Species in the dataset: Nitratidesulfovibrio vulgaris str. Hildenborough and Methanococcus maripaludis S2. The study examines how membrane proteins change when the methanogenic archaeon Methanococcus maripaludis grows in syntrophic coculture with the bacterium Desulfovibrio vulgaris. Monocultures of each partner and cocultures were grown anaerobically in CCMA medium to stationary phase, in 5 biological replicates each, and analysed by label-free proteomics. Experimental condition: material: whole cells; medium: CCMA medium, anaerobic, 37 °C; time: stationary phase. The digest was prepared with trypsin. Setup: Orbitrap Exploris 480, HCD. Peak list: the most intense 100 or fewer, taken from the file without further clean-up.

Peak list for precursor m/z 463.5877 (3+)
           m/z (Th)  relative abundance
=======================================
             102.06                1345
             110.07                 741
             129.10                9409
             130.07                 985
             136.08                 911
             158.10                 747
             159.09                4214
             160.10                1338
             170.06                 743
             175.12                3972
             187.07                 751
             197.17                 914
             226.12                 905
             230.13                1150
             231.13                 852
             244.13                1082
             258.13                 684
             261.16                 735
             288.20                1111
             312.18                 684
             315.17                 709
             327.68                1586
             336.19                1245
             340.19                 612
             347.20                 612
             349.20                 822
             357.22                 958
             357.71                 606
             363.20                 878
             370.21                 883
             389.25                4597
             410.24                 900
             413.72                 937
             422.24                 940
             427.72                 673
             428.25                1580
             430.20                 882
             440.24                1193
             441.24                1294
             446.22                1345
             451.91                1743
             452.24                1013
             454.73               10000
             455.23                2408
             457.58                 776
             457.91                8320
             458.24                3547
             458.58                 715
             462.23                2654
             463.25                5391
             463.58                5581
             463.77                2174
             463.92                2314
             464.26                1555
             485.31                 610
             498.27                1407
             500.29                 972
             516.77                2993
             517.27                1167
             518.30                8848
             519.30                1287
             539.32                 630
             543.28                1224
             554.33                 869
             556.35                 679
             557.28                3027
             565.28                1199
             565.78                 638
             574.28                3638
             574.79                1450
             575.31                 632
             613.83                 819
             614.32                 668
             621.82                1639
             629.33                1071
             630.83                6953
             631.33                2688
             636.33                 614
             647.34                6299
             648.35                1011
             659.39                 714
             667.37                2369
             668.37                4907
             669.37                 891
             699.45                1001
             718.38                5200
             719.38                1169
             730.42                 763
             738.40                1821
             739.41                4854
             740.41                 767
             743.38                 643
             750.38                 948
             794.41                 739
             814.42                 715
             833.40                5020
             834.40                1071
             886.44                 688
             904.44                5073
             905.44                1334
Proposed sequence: KLDKADAEETLR
Confidence in the match: 99%
Competing matches: -
PTMs: none | Chemical formula: C58H101N17O22 | Calculated mass: 1387.7307 Da | Error: +7.6 ppm | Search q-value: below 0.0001 | Stretches of unproven order: none
Identified fragments:
m/z 175.12: y1
m/z 288.20: y2
m/z 389.25: y3
m/z 518.30: y4
m/z 647.34: y5
m/z 718.38: y6
m/z 833.40: y7
m/z 904.44: y8
m/z 516.77: y9²⁺
m/z 574.28: y10²⁺
m/z 630.83: y11²⁺
m/z 357.22: b3
m/z 485.31: b4
m/z 556.35: b5
m/z 336.19: b6²⁺
m/z 158.10: y1-NH3
m/z 500.29: y4-H2O
m/z 629.33: y5-H2O
m/z 315.17: y5-H2O²⁺
m/z 886.44: y8-H2O
m/z 565.28: y10-H2O²⁺
m/z 621.82: y11-H2O²⁺
m/z 340.19: b3-NH3
m/z 539.32: b5-NH3
m/z 327.68: b6-NH3²⁺
m/z 363.20: b7-NH3²⁺
m/z 427.72: b8-NH3²⁺
m/z 457.58: parent-H2O³⁺
m/z 457.91: parent-NH3³⁺
m/z 463.58: parent³⁺
m/z 187.07: AD internal
m/z 244.13: DK internal
m/z 428.25: LDKA internal
m/z 430.20: DKAD internal
m/z 102.06: immonium E
m/z 458.24: parent-NH3³⁺ isotope
m/z 458.58: parent-NH3³⁺ 2nd isotope
m/z 463.92: parent³⁺ isotope
m/z 517.27: y9²⁺ isotope
m/z 519.30: y4 isotope
m/z 574.79: y10²⁺ isotope
m/z 631.33: y11²⁺ isotope
m/z 648.35: y5 isotope
m/z 719.38: y6 isotope
m/z 834.40: y7 isotope
m/z 905.44: y8 isotope